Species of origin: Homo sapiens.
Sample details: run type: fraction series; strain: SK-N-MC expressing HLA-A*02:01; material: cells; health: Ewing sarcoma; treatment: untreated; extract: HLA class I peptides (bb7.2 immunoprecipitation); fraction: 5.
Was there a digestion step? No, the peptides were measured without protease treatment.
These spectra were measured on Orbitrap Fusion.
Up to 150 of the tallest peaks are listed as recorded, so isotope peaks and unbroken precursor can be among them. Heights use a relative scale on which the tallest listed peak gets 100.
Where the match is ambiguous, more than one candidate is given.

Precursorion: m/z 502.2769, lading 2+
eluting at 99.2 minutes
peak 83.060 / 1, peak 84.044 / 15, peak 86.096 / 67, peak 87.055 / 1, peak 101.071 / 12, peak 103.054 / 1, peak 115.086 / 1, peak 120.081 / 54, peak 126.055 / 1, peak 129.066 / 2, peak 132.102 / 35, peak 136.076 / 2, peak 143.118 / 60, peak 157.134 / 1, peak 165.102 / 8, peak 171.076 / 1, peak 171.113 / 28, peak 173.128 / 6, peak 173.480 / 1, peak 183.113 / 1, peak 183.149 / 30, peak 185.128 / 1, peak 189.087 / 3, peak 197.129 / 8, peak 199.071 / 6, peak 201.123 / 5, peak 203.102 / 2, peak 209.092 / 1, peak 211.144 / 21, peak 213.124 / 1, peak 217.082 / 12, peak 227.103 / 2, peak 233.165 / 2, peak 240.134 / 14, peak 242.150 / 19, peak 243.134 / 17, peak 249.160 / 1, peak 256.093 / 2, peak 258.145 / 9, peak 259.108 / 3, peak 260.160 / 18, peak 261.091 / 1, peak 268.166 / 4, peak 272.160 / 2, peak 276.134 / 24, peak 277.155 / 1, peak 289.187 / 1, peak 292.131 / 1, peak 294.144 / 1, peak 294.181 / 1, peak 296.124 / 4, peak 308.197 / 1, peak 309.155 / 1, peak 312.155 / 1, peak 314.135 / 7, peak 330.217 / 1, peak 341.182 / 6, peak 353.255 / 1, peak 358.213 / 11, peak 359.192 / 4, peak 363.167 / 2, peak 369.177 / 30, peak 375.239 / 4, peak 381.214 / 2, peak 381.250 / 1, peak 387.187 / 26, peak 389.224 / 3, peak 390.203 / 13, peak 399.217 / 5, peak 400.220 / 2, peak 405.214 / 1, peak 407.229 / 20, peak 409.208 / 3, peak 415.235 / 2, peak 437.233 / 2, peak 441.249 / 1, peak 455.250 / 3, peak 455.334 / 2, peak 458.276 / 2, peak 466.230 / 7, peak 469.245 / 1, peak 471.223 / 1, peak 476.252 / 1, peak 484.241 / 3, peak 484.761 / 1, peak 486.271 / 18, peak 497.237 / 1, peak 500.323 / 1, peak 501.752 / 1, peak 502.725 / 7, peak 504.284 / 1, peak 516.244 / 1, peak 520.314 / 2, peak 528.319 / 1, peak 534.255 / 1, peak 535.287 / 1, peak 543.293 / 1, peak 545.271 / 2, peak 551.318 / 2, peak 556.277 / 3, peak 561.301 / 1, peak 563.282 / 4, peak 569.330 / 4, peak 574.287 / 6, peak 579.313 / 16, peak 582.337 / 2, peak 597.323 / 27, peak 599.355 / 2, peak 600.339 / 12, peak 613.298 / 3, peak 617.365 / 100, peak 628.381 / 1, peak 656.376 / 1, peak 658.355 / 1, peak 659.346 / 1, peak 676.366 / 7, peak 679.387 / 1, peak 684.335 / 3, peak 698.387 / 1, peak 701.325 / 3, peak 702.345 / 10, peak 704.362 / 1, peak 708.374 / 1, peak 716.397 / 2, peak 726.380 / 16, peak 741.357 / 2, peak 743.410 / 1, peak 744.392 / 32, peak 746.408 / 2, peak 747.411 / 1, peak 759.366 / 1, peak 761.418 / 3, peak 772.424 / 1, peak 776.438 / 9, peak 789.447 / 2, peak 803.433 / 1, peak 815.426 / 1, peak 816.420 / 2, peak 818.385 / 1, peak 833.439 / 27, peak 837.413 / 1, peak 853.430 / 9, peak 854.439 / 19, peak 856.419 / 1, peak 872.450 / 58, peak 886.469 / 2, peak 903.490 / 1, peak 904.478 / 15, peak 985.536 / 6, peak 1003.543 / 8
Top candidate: GLSEPIFQL
P(correct): 0.99
Modifications: none
Chemical formula: C47H74N10O14
Theoretical neutral mass: 1002.5386 Da
Precursor error: +0.6 ppm
Explained intensity: 80%
Protein match: Mitofusin-1 (MFN1, Q8IWA4)
Protein positions: 547-555
Observed mass: 1002.539 Da
Peak labels: 84.044 [imm. E-18] | 86.096 [imm. L/I] | 101.071 [imm. Q] | 120.081 [imm. F] | 132.102 [y1] | 143.118 [a2] | 171.113 [b2] | 173.128 [internal LS-28] | 183.113 [internal LS-18] | 183.149 [internal PI-28] | 189.087 [internal SE-28] | 199.071 [internal SE-18] | 201.123 [internal LS] | 209.092 [internal EP-18] | 211.144 [internal PI] | 217.082 [internal SE] | 227.103 [internal EP] | 240.134 [b3-18] | 242.150 [y2-18] | 243.134 [y2-17] | 258.145 [b3] | 260.160 [y2] | 276.134 [internal FQ] | 296.124 [internal SEP-18] | 314.135 [internal SEP] | 358.213 [internal PIF] | 359.192 [a4] | 369.177 [b4-18] | 387.187 [b4] | 390.203 [y3-17] | 407.229 [y3] | 466.230 [b5-18] | 484.241 [b5] | 486.271 [internal PIFQ] | 520.314 [y4] | 569.330 [a6] | 579.313 [b6-18] | 597.323 [b6] | 600.339 [y5-17] | 617.365 [y5] | 716.397 [a7] | 726.380 [b7-18] | 744.392 [b7] | 746.408 [y6] | 747.411 [y6 M+1] | 815.426 [y7-18] | 816.420 [y7-17] | 833.439 [y7] | 854.439 [b8-18] | 872.450 [b8] | 1003.543 [prec]